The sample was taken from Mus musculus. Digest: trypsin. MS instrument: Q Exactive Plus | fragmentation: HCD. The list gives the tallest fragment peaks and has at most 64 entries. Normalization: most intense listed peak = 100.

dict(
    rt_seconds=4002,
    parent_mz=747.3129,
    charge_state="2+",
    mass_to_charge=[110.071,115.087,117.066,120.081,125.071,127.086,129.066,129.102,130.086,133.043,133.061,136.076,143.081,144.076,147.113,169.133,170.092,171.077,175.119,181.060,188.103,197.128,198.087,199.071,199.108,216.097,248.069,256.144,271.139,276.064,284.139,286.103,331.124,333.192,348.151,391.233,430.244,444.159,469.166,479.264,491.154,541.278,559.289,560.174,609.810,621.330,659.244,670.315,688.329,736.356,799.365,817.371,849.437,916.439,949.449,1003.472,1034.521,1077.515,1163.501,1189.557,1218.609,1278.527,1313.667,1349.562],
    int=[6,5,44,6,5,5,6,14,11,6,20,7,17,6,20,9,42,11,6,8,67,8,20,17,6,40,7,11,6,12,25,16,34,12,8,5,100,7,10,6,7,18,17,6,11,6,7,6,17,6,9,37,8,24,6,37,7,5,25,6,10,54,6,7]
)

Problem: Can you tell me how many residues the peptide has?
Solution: 12 residues.

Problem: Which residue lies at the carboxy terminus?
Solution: Lysine (K).

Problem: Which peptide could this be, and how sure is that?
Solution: (+57.02)-SADC(+57.02)SVEEEPWK
Confidence: high, 85%
Other possibilities: none found

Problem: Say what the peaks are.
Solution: 430.244 y3 | 188.103 a2 | 1278.527 y10 | 117.066 a1 | 216.097 b2 | 1003.472 y8 | 817.371 y6 | 331.124 b3 | 284.139 int. PW | 1163.501 y9 | 916.439 y7 | 147.113 y1 | 198.087 b2-H2O | 541.278 y4-H2O | 688.329 y5 | 559.289 y4 | 129.102 y1-H2O | 333.192 y2 | 276.064 int. DC(+57.02) | 130.086 y1-NH3 | 256.144 int. PW-CO | 799.365 y6-H2O | 491.154 b4 | 659.244 b6-H2O | 248.069 int. C(+57.02)S | 1349.562 y11 | 133.043 imm. C(cam) | 560.174 b5-H2O | 670.315 y5-H2O

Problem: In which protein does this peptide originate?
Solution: Excitatory amino acid transporter 2 (Slc1a2, P43006), residues 558 to 569.

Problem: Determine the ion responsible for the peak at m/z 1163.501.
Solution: The annotation at m/z 1163.501 is y9, which stands for the last 9 residues (CSVEEEPWK), charge 1+.